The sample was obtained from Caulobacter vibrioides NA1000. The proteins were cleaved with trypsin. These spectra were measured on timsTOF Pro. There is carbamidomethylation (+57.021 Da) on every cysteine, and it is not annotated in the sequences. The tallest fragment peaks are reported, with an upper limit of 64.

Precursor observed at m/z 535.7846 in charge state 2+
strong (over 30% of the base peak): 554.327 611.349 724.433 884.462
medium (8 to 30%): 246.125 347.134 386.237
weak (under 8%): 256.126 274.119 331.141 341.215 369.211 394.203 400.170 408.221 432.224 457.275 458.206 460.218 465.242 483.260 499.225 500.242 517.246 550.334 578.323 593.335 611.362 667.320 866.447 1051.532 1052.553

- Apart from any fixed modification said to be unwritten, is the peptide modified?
  No reportable modification.

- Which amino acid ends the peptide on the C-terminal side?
  Lysine, written K.

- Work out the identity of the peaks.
  246.125 (int(CI-CO)) | 274.119 (int(CI)) | 331.141 (int(CIG)) | 347.134 (b3) | 369.211 (y4-NH3) | 386.237 (y4) | 408.221 (int(PAPAA)) | 432.224 (a4) | 457.275 (y5) | 460.218 (b4) | 517.246 (b5) | 554.327 (y6) | 611.349 (y7) | 667.320 (b7-H2O) | 724.433 (y8) | 884.462 (y9)

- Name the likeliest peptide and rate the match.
  SVCIGPAPAAK
Estimated confidence: 99%